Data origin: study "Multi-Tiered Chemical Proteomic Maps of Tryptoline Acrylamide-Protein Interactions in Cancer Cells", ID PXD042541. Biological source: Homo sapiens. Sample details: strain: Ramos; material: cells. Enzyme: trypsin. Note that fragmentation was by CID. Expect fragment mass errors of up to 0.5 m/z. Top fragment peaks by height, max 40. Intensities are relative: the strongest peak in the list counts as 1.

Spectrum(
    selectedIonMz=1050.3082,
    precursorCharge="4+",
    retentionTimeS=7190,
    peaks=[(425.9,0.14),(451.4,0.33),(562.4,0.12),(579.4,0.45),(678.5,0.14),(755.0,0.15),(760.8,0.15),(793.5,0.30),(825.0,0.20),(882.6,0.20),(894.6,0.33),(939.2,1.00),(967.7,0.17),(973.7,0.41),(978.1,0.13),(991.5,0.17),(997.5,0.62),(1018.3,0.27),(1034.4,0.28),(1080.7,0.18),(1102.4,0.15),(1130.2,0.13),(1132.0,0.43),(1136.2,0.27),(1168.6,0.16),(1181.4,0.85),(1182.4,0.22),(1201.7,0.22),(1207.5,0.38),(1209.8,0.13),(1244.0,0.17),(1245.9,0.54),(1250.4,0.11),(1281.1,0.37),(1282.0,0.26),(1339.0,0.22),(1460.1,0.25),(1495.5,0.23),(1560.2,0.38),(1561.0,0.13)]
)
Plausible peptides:
- (+304.21)-LK(+304.21)PGDWSQQDIGTNLVEADNQAEWTDVQK(+304.21) - confident
Error: +5.6 ppm | Matched intensity: 64% | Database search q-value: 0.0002 | Taxon: Homo sapiens | Residues the ladder does not order: L1-K2, P3-Q9, N14-L15, N20-Q21
Annotated peaks: 425.9 b2 2+, 451.4 y1, 562.4 y2-NH3, 579.4 y2, 678.5 y3, 793.5 y4, 825.0 b9 2+, 882.6 b10 2+, 894.6 y5, 939.2 b11 2+, 967.7 b12 2+, 1018.3 b13 2+, 1080.7 y6, 1132.0 b15 2+, 1181.4 b16 2+, 1209.8 y7, 1245.9 b17 2+, 1281.1 b18 2+, 1339.0 b19 2+, 1460.1 b21 2+, 1495.5 b22 2+, 1560.2 b23 2+